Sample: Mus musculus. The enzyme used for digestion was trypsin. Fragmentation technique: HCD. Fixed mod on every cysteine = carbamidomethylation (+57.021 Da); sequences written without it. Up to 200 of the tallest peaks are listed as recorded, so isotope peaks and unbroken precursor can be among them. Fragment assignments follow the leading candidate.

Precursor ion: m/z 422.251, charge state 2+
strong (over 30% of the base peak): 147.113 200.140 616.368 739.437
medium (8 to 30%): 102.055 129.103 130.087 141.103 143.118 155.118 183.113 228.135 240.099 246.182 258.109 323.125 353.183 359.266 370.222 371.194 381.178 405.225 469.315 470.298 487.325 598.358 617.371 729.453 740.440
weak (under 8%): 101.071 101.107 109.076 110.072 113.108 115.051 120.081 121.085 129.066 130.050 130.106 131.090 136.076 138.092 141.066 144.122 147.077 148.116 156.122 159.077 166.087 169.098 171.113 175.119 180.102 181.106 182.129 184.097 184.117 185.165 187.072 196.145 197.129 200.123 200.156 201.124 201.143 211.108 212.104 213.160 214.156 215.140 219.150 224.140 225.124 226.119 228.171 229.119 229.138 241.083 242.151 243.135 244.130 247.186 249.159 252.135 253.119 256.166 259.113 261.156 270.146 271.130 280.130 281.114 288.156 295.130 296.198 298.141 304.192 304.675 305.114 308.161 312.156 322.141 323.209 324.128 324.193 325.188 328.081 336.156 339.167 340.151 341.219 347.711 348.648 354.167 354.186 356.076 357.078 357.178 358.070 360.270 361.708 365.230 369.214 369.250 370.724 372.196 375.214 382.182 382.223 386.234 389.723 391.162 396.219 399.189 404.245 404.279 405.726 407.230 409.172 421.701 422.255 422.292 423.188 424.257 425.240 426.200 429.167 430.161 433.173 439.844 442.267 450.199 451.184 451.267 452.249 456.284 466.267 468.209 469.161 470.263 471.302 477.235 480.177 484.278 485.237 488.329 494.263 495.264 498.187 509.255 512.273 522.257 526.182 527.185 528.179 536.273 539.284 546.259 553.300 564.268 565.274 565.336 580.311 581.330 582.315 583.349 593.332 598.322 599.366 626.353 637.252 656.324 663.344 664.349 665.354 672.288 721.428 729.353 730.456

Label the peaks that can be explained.
101.071 -> imm Q, 101.107 -> imm K, 102.055 -> imm E, 129.103 -> y_1-H2O, 130.087 -> y_1-NH3, 130.106 -> y_1-H2O M+1, 131.090 -> y_1-NH3 M+1, 147.113 -> y_1, 148.116 -> y_1 M+1, 185.165 -> int(LV-CO), 200.140 -> a_2, 201.143 -> a_2 M+1, 211.108 -> b_2-NH3, 213.160 -> int(LV), 214.156 -> int(QL-CO), 215.140 -> int(LE-CO), 225.124 -> int(LE-H2O), 228.135 -> b_2, 228.171 -> y_2-H2O, 229.138 -> b_2 M+1, 240.099 -> int(EQ-H2O), 242.151 -> int(QL), 243.135 -> int(LE), 246.182 -> y_2, 247.186 -> y_2 M+1, 258.109 -> int(EQ), 259.113 -> int(EQ) M+1, 339.167 -> b_3-H2O, 340.151 -> b_3-NH3, 341.219 -> int(QLV), 353.183 -> int(LEQ-H2O), 354.186 -> int(LEQ-H2O) M+1, 357.178 -> b_3, 359.266 -> y_3, 360.270 -> y_3 M+1, 365.230 -> y_6^2+, 371.194 -> int(LEQ), 372.196 -> int(LEQ) M+1, 468.209 -> b_4-NH3, 469.315 -> y_4-H2O, 470.263 -> int(EQLV), 470.298 -> y_4-NH3, 471.302 -> y_4-NH3 M+1, 484.278 -> int(LEQL), 485.237 -> b_4, 487.325 -> y_4, 488.329 -> y_4 M+1, 580.311 -> b_5-H2O, 598.322 -> b_5, 598.358 -> y_5-H2O, 599.366 -> y_5-H2O M+1, 616.368 -> y_5, 617.371 -> y_5 M+1, 729.453 -> y_6, 730.456 -> y_6 M+1

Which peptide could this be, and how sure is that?
- NLEQLVK 0.98

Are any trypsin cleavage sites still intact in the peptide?
No site was missed.

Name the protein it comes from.
Carboxypeptidase N subunit 2 (Cpn2, Q9DBB9), residues 335 to 341; number of other genes with the same peptide: 1.

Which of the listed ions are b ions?
b2, b3, b4 and b5.